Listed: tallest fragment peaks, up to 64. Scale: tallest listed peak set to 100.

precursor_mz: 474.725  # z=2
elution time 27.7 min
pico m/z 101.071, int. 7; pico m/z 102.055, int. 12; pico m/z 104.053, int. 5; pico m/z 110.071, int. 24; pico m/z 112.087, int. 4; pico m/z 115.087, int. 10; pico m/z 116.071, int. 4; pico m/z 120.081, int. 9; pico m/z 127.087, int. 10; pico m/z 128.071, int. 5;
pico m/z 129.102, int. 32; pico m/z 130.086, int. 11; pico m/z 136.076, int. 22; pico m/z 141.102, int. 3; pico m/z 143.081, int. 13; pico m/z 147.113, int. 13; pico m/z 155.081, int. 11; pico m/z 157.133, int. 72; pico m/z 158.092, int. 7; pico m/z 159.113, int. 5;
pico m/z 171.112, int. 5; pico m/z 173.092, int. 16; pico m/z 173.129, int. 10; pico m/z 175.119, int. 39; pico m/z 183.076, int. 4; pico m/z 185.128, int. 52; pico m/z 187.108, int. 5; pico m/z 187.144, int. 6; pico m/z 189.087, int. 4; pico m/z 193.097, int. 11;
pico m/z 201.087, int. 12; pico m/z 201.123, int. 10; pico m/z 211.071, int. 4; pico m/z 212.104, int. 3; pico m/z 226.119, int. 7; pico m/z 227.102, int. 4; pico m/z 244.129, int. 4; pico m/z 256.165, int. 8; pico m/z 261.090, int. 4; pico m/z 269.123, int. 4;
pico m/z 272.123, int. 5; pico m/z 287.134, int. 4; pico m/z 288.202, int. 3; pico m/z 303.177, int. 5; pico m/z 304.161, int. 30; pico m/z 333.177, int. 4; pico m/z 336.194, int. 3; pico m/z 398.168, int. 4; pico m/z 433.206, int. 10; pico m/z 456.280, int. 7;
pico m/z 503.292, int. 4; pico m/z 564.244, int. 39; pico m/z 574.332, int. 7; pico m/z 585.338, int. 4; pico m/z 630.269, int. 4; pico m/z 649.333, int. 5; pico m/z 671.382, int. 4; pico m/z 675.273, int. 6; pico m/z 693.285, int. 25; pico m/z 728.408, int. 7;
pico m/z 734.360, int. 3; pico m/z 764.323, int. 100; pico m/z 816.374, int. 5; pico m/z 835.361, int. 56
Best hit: LAAEMEER
Estimated confidence: 0.99
Close rivals: -
Modified residues: none
Formula: C38H65N11O15S
Monoisotopic mass: 947.4382 Da
Matched intensity: 64%
Bond coverage: 7 of 7
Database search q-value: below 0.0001
Assignments:
mz,ion
102.06,imm(E)
104.05,imm(M)
112.09,imm(R-NH3)
115.09,internal AA-CO
143.08,internal AA
157.13,a2
158.09,y1-NH3
173.09,internal AE-CO
175.12,y1
183.08,internal AE-H2O
185.13,b2
201.09,internal AE
256.17,b3
261.09,internal EM
272.12,internal AAE
287.13,y2-NH3
304.16,y2
433.21,y3
564.24,y4
675.27,y5-H2O
693.29,y5
764.32,y6
835.36,y7

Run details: Source organism: Drosophila melanogaster. The protein sample was treated with trypsin for digestion. The peptide ions were fragmented by HCD; the mass spectrometer was Q Exactive.